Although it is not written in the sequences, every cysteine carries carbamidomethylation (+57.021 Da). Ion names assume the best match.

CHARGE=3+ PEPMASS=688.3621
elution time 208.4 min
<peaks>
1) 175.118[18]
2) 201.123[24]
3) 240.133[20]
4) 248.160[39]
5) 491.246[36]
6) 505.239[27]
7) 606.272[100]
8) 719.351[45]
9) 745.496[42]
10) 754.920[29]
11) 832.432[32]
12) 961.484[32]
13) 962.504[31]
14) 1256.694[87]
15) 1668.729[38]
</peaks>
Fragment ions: y_2 +TK (248.160); y_4 +NE (491.246); y_5 +D (606.272); y_6 +L (719.351); y_7 +L (832.432); y_8 +E (961.484); b_5 (505.239); int SL (201.123)
Candidates: {"ATFNAVLGSLQELLDNETK": 0.90}
Formula: C90H147N23O32
Intensity explained: 56%

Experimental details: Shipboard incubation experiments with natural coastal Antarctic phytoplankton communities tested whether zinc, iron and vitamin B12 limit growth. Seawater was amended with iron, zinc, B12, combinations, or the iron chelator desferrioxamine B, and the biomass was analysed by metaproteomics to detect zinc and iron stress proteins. Sample conditions: organism: marine phytoplankton community (marine metagenome); material: seawater particulate biomass on GFF filter; setting: coastal Antarctic surface ocean, shipboard incubation; treatment: iron. Peptides were generated by digestion with trypsin. Data were collected on Orbitrap Fusion.